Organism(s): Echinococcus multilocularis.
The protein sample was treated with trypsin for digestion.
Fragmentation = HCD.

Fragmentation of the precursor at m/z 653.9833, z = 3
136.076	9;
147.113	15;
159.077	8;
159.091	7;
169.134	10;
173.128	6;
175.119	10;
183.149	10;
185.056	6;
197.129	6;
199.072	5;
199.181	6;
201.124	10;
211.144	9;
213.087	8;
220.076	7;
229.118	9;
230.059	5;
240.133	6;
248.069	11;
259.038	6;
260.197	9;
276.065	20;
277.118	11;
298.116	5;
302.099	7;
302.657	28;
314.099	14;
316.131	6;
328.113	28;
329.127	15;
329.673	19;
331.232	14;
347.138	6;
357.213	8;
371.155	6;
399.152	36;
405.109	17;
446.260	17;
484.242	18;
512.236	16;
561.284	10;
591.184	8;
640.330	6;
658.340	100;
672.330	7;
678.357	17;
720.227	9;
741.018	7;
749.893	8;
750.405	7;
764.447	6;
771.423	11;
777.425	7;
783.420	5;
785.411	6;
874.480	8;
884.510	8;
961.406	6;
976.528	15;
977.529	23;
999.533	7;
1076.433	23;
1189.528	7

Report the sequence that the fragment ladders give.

Neutral mass 1958.928 Da (precursor m/z 653.9833, 3+).

The y series is read from the C-terminus and starts from water plus a proton (19.018):
y1 147.113: +128.095 = K
y2 260.197: +113.084 = L/I
y3 331.232: +71.035 = A
y4 446.260: +115.028 = D
y5 561.284: +115.024 = D
y6 658.340: +97.056 = P
y7 771.423: +113.083 = L/I
y8 884.510: +113.087 = L/I
y9 999.533: +115.023 = D
Last y -> MH+ (whole peptide): 960.40 = a gap, not read here

We read the b series from the N-terminus, starting from a proton (1.007):
b2 276.065: +275.058 = a gap consistent with C(+57.02) + D
b3 405.109: +129.044 = E
b4 591.184: +186.075 = W
b5 720.227: +129.043 = E
b7 961.406: +241.179 = a gap consistent with K + L/I
b8 1076.433: +115.027 = D
b9 1189.528: +113.095 = L/I

The steps fix <275.058>EWE<241.179>DLLPDDALK, where a mass stands for residues that they leave open. L is written for L/I.

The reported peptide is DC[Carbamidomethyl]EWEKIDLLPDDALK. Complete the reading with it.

Gap 275.058 -> DC[Carbamidomethyl] (275.058)
Gap 241.179 -> KI (241.179)
The whole peptide comes to 1958.930 Da, against 1958.928 measured.

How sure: 0.99
What each peak is:
y1	147.113
imm W	159.091
internal LP-CO	183.149
internal ID-CO	201.124
internal LP	211.144
internal PD	213.087
internal ID	229.118
a2	248.069
y2	260.197
b2	276.065
internal EW-H2O	298.116
internal DDA	302.099
internal EW	316.131
internal PDD	328.113
y6^2	329.673
y3	331.232
internal KID	357.213
internal PDDA	399.152
b3	405.109
y4	446.260
internal PDDAL	512.236
y5	561.284
b4	591.184
y6-H2O	640.330
y6	658.340
b5	720.227
y7	771.423
y8	884.510
b7	961.406
y9	999.533
b8	1076.433
b9	1189.528